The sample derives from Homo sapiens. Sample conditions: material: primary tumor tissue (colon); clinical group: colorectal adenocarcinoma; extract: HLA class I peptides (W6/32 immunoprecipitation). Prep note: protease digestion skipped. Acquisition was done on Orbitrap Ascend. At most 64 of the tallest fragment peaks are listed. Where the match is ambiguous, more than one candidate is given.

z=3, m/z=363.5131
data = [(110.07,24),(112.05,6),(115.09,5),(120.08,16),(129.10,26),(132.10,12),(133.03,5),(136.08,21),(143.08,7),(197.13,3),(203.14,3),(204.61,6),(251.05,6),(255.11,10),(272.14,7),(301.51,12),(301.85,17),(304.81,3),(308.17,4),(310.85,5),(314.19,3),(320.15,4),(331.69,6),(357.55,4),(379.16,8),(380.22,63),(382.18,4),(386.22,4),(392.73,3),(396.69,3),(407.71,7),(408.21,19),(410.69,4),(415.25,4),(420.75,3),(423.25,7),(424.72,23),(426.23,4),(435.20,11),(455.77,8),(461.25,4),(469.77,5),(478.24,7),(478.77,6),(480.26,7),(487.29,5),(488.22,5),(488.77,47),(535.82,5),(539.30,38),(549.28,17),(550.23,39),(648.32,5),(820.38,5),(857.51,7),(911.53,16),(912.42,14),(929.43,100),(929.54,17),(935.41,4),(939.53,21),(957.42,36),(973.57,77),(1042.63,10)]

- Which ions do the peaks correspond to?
  132.10,y1
539.30,y5
272.14,b2
435.20,b3
550.23,b4
382.18,b6^2
820.38,b7
410.69,b7^2
957.42,b8
308.17,y3-18
478.24,y8-18^2
255.11,b2-17
929.43,a8
408.21,int. GRGH
110.07,Imm-H
136.08,Imm-Y

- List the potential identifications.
  DRYDGRGHL (confidence 0.99)

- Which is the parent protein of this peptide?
  Splicing factor, suppressor of white-apricot homolog (SFSWAP, Q12872), residues 72 to 80.

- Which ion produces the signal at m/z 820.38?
  m/z 820.38 corresponds to b7, i.e. the first 7 residues (DRYDGRG), charge 1+.